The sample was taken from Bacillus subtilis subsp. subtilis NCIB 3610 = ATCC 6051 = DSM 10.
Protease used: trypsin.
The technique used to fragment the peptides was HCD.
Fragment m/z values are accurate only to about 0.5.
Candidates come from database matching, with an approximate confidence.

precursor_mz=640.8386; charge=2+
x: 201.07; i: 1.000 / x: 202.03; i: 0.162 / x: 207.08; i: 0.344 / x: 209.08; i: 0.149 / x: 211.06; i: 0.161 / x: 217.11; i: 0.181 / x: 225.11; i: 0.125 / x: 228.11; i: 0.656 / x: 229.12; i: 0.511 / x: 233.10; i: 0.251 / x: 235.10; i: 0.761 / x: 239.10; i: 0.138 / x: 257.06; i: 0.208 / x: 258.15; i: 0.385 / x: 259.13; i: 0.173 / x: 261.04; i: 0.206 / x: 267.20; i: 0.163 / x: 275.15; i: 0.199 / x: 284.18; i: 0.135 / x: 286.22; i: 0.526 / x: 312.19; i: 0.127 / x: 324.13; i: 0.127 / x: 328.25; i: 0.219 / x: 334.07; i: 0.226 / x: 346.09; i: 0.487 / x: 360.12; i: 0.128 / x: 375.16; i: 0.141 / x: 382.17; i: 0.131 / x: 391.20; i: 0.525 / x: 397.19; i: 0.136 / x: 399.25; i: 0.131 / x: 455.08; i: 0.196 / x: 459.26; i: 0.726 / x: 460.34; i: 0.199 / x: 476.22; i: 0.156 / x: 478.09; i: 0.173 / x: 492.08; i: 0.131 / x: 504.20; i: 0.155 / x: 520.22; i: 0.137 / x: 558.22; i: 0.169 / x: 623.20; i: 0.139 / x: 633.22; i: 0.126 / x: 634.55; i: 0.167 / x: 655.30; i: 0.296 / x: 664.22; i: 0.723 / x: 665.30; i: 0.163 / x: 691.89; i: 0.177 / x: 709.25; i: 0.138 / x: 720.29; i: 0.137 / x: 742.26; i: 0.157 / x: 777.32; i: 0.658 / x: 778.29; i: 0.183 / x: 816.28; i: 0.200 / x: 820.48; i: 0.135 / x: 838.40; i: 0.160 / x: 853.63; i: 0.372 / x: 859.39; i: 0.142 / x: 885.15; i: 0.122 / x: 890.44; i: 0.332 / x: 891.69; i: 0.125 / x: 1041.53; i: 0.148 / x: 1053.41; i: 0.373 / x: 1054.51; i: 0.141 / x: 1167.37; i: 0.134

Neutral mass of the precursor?
Neutral mass: 1279.663 Da; formula: (m/z − 1.00728) × 2.

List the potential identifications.
INYLIGETMAR
Chance of being right: 99%

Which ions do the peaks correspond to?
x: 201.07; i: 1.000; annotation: ? / x: 202.03; i: 0.162; annotation: ? / x: 207.08; i: 0.344; annotation: ? / x: 209.08; i: 0.149; annotation: ? / x: 211.06; i: 0.161; annotation: b2-NH3 / x: 217.11; i: 0.181; annotation: ? / x: 225.11; i: 0.125; annotation: ? / x: 228.11; i: 0.656; annotation: b2 / x: 229.12; i: 0.511; annotation: ? / x: 233.10; i: 0.251; annotation: ? / x: 235.10; i: 0.761; annotation: ? / x: 239.10; i: 0.138; annotation: ? / x: 257.06; i: 0.208; annotation: ? / x: 258.15; i: 0.385; annotation: ? / x: 259.13; i: 0.173; annotation: ? / x: 261.04; i: 0.206; annotation: ? / x: 267.20; i: 0.163; annotation: ? / x: 275.15; i: 0.199; annotation: ? / x: 284.18; i: 0.135; annotation: ? / x: 286.22; i: 0.526; annotation: ? / x: 312.19; i: 0.127; annotation: ? / x: 324.13; i: 0.127; annotation: ? / x: 328.25; i: 0.219; annotation: ? / x: 334.07; i: 0.226; annotation: ? / x: 346.09; i: 0.487; annotation: ? / x: 360.12; i: 0.128; annotation: y3-NH3 / x: 375.16; i: 0.141; annotation: ? / x: 382.17; i: 0.131; annotation: ? / x: 391.20; i: 0.525; annotation: b3 / x: 397.19; i: 0.136; annotation: ? / x: 399.25; i: 0.131; annotation: ? / x: 455.08; i: 0.196; annotation: ? / x: 459.26; i: 0.726; annotation: ? / x: 460.34; i: 0.199; annotation: ? / x: 476.22; i: 0.156; annotation: a4 / x: 478.09; i: 0.173; annotation: y4 / x: 492.08; i: 0.131; annotation: ? / x: 504.20; i: 0.155; annotation: b4 / x: 520.22; i: 0.137; annotation: ? / x: 558.22; i: 0.169; annotation: ? / x: 623.20; i: 0.139; annotation: ? / x: 633.22; i: 0.126; annotation: ? / x: 634.55; i: 0.167; annotation: ? / x: 655.30; i: 0.296; annotation: ? / x: 664.22; i: 0.723; annotation: y6 / x: 665.30; i: 0.163; annotation: y6 isotope / x: 691.89; i: 0.177; annotation: ? / x: 709.25; i: 0.138; annotation: ? / x: 720.29; i: 0.137; annotation: ? / x: 742.26; i: 0.157; annotation: ? / x: 777.32; i: 0.658; annotation: y7 / x: 778.29; i: 0.183; annotation: y7 isotope / x: 816.28; i: 0.200; annotation: ? / x: 820.48; i: 0.135; annotation: ? / x: 838.40; i: 0.160; annotation: ? / x: 853.63; i: 0.372; annotation: ? / x: 859.39; i: 0.142; annotation: ? / x: 885.15; i: 0.122; annotation: ? / x: 890.44; i: 0.332; annotation: y8 / x: 891.69; i: 0.125; annotation: ? / x: 1041.53; i: 0.148; annotation: ? / x: 1053.41; i: 0.373; annotation: y9 / x: 1054.51; i: 0.141; annotation: y9 isotope / x: 1167.37; i: 0.134; annotation: ?

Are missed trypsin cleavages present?
Count: 0.

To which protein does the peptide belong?
Sporulation kinase D (kinD, O31671), residues 62 to 72.